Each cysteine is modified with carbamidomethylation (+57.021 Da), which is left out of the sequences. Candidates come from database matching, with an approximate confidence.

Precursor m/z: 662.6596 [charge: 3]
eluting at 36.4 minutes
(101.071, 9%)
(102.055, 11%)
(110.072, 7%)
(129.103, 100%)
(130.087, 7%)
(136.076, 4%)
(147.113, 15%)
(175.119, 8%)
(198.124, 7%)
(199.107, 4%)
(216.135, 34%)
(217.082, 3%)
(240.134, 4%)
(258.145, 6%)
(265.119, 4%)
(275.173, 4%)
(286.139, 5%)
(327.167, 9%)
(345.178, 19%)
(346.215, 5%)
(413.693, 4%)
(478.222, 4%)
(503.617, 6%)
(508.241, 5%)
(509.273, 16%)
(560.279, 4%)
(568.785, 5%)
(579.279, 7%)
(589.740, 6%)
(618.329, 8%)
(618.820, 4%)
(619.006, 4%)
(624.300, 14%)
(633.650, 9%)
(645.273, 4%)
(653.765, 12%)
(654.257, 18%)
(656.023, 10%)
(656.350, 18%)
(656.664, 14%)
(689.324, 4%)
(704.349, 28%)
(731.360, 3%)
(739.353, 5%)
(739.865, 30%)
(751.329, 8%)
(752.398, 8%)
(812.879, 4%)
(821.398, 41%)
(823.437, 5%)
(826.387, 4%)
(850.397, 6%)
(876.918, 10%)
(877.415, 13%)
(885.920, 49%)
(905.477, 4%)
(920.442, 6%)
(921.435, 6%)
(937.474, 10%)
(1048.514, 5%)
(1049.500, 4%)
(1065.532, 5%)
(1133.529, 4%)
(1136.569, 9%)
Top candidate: SKEYAGDVAQNAKDYAQK
Probability: 99%
Alternative assignments: nothing close
Modified residues: none
Formula: C85H132N24O31
Calculated monoisotopic mass: 1984.9490 Da
Explained intensity: 79%
Backbone bonds with an ion: 15 of 17
Residues the ladder does not order: G6-D7, Y15-A16
Fragment ions:
(101.071, 9%) Q immonium
(102.055, 11%) E immonium
(110.072, 7%) ?
(129.103, 100%) y1-H2O
(130.087, 7%) y1-NH3
(136.076, 4%) Y immonium
(147.113, 15%) y1
(175.119, 8%) ?
(198.124, 7%) b2-H2O
(199.107, 4%) b2-NH3
(216.135, 34%) b2
(217.082, 3%) ?
(240.134, 4%) ?
(258.145, 6%) y2-NH3
(265.119, 4%) ?
(275.173, 4%) y2
(286.139, 5%) DVA internal
(327.167, 9%) b3-H2O
(345.178, 19%) b3
(346.215, 5%) ?
(413.693, 4%) ?
(478.222, 4%) ?
(503.617, 6%) ?
(508.241, 5%) b4
(509.273, 16%) y4
(560.279, 4%) y10-NH3^2
(568.785, 5%) y10^2
(579.279, 7%) b5
(589.740, 6%) ?
(618.329, 8%) y11^2
(618.820, 4%) ?
(619.006, 4%) ?
(624.300, 14%) y5
(633.650, 9%) y17^3
(645.273, 4%) ?
(653.765, 12%) ?
(654.257, 18%) ?
(656.023, 10%) ?
(656.350, 18%) ?
(656.664, 14%) ?
(689.324, 4%) ?
(704.349, 28%) y13^2
(731.360, 3%) y14-NH3^2
(739.353, 5%) b14^2
(739.865, 30%) y14^2
(751.329, 8%) b7
(752.398, 8%) y6
(812.879, 4%) y15-NH3^2
(821.398, 41%) y15^2
(823.437, 5%) y7
(826.387, 4%) ?
(850.397, 6%) b8
(876.918, 10%) y16-H2O^2
(877.415, 13%) y16-NH3^2
(885.920, 49%) y16^2
(905.477, 4%) ?
(920.442, 6%) b17^2
(921.435, 6%) b9
(937.474, 10%) y8
(1048.514, 5%) y9-NH3
(1049.500, 4%) b10
(1065.532, 5%) y9
(1133.529, 4%) ?
(1136.569, 9%) y10

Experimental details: Proteolysis was carried out with trypsin. Measured on Orbitrap Exploris 480 (HCD).